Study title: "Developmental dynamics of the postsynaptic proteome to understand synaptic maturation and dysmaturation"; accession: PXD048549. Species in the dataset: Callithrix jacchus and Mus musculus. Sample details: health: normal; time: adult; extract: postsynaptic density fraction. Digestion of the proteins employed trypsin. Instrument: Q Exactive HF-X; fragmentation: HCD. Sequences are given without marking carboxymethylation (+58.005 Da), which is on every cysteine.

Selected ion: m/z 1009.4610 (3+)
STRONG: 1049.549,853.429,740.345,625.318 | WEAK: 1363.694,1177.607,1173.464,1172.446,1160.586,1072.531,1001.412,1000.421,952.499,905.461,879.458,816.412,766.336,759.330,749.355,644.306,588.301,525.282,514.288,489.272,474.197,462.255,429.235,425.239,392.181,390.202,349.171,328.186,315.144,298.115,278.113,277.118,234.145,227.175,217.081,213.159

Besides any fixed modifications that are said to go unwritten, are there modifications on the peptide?
No, none to report.

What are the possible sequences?
IVDTPGFGDAVDNSNCWQPVIDYIDSK
Confidence: 0.99

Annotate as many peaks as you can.
b2: 213.16
int DT: 217.08
y2: 234.15
int WQ: 315.14
b3: 328.19
y3: 349.17
int IDY: 392.18
int PVID: 425.24
b4: 429.24
y4: 462.26
int PGFGD: 474.20
y9^2+: 525.28
int PVIDY: 588.30
y5: 625.32
y6: 740.35
y7: 853.43
y8: 952.50
y9: 1049.55
b11: 1072.53
y10-NH3: 1160.59
y10: 1177.61
y11: 1363.69

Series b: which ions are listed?
b2, b3, b4 and b11.

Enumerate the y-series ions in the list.
y2, y3, y4, y5, y6, y7, y8, y9, y10 and y11.